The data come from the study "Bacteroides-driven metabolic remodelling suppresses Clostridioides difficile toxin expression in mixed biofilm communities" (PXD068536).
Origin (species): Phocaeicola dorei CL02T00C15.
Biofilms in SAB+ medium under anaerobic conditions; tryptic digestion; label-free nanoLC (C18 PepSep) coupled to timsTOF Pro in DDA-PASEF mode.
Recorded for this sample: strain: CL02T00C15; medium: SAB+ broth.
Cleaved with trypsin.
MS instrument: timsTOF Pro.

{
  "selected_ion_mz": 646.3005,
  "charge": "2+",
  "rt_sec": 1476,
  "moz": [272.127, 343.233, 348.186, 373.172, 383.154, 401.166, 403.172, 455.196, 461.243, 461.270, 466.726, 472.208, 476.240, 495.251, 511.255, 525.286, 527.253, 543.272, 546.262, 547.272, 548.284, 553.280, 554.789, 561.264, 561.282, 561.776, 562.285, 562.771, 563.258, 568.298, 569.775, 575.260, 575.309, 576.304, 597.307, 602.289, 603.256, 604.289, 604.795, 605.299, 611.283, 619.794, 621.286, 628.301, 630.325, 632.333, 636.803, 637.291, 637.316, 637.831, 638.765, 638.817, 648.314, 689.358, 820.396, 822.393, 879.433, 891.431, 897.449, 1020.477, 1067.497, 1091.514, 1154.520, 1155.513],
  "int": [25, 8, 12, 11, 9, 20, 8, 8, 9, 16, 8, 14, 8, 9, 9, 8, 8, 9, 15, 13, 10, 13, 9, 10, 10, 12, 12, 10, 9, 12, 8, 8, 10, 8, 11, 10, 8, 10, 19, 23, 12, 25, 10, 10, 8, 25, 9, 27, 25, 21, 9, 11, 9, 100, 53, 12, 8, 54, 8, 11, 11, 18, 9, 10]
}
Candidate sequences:
#1 AEAEAMGGNLSGGK, probability 0.99
Modified residues: none | Formula: C51H86N16O21S | Calculated monoisotopic mass: 1290.5874 Da | Mass error: -0.7 ppm | Backbone bonds with an ion: 9 of 13 | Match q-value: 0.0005 | Measured neutral mass: 1290.586 Da
Annotated peaks:
348.186: y4
461.270: y5
575.309: y6
632.333: y7
689.358: y8
820.396: y9
891.431: y10
1020.477: y11
1091.514: y12
546.262: y12 2+
272.127: b3
401.166: b4
472.208: b5
383.154: b4-H2O
373.172: a4
637.291: parent-H2O 2+